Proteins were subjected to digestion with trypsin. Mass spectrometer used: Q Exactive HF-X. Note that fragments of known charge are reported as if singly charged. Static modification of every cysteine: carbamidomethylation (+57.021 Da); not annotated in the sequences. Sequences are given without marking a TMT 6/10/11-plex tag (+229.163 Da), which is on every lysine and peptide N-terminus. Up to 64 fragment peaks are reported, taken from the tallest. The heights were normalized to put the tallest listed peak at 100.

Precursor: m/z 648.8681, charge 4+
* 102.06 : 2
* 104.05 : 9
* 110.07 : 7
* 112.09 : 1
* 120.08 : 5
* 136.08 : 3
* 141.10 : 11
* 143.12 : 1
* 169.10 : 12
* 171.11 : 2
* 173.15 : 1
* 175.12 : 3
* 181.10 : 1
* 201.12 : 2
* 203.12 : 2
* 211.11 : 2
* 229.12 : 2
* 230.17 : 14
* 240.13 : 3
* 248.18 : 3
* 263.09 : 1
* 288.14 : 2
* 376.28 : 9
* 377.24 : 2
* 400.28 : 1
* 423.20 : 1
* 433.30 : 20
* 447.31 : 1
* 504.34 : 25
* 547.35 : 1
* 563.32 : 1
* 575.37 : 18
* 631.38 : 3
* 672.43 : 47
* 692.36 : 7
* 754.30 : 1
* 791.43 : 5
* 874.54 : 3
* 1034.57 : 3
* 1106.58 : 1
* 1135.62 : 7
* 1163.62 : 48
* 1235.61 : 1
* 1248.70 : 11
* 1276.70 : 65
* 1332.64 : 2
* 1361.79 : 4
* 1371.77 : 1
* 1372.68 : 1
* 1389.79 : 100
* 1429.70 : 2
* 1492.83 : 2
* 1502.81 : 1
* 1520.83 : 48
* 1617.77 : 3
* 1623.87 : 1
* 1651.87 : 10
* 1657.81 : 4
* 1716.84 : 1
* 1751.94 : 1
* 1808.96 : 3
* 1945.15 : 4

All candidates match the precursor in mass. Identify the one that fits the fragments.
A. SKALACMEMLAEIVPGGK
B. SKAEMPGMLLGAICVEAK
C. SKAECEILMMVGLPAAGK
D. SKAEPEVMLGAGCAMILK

Select C (SKAECEILMMVGLPAAGK). Tally of matched b and y ions: 2 for A, 3 for B, 12 for C and 3 for D.

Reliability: 99%
Matched peaks: 376.28 [y1]; 433.30 [y2]; 504.34 [y3]; 575.37 [y4]; 672.43 [y5]; 874.54 [b4]; 1034.57 [b5]; 1163.62 [b6]; 1276.70 [b7]; 1389.79 [b8]; 1520.83 [b9]; 1651.87 [b10]; 1371.77 [b8-H2O]; 1502.81 [b9-H2O]; 1135.62 [a6]; 1248.70 [a7]; 1361.79 [a8]; 1492.83 [a9]; 1623.87 [a10]; 141.10 [int PA-CO]; 143.12 [int GL-CO]; 169.10 [int PA]; 171.11 [int GL]; 240.13 [int PAA]; 263.09 [int MM]; 102.06 [imm. E]; 104.05 [imm. M]; 230.17 [cleaved tag]